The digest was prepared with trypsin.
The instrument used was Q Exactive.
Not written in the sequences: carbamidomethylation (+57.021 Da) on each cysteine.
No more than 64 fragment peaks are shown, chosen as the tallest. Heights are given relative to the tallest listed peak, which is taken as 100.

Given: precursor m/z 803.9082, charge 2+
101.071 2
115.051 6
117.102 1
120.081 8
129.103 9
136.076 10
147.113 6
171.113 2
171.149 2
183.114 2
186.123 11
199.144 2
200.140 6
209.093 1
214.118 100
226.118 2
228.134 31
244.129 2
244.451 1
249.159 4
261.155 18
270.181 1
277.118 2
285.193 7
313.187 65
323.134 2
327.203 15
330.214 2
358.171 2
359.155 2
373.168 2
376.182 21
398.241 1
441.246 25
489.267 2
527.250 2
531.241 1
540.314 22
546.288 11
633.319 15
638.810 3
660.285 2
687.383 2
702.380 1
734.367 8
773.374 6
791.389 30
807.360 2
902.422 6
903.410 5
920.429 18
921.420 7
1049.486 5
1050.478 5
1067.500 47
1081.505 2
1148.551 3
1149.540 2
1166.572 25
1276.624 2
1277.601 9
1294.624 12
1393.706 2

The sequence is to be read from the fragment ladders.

The neutral mass of the precursor (m/z 803.9082, 2+) is 1605.802 Da.

Reading from the C-terminal end, the y series starts at water plus a proton (19.018):
y1 147.113: +128.095 = K
y2 261.155: +114.042 = N
y3 376.182: +115.027 = D
y4 489.267: +113.085 = L/I
y5 546.288: +57.021 = G
y6 633.319: +87.031 = S
y7 734.367: +101.048 = T
y8 791.389: +57.022 = G
y9 920.429: +129.040 = E
y10 1067.500: +147.071 = F
y11 1166.572: +99.072 = V
y12 1294.624: +128.052 = Q
y13 1393.706: +99.082 = V
Spacing between the final y ion and MH+: 213.10 = possibly G + R, or N + V

b ladder, read from the N-terminal end, beginning with a proton (1.007):
b 115.051: +114.044 = a mass that would fit N, or G + G
b 214.118: +99.067 = V
b 313.187: +99.069 = V
b 441.246: +128.059 = Q
b 540.314: +99.068 = V
b 687.383: +147.069 = F

Putting the steps together: <114.044>VVQVFEGTSGLDNK. This is not a full sequence. Leu and Ile weigh the same, so both are written L.

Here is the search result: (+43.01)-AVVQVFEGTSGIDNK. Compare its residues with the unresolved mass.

114.044: (+43.01)-A, 114.043 by calculation
Its calculated mass is 1605.800 Da, and the precursor gives 1605.802.

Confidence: 90%
Fragment annotation: {"b2": 214.118, "b3": 313.187, "y10": 1067.500, "VQ internal": 228.134, "y8": 791.389, "b4": 441.246, "y11": 1166.572, "b5": 540.314, "y3": 376.182, "y9": 920.429, "y2": 261.155, "VVQ internal": 327.203, "y6": 633.319, "y12": 1294.624, "y5": 546.288, "a2": 186.123, "y1-H2O": 129.103, "y12-NH3": 1277.601, "immonium F": 120.081, "y7": 734.367, "a3": 285.193, "y1": 147.113, "y9-H2O": 902.422, "y8-H2O": 773.374, "VQ-CO internal": 200.140, "b1": 115.051, "y10-NH3": 1050.478, "y10-H2O": 1049.486, "y9-NH3": 903.410, "y11-H2O": 1148.551, "y12-H2O^2+": 638.810, "VV-CO internal": 171.149, "y3-NH3": 359.155, "VV internal": 199.144, "GI internal": 171.113, "y11-NH3": 1149.540, "y4": 489.267, "y2-NH3": 244.129, "y13": 1393.706, "y12-H2O": 1276.624, "FE internal": 277.118, "y3-H2O": 358.171, "b6": 687.383, "immonium Q": 101.071}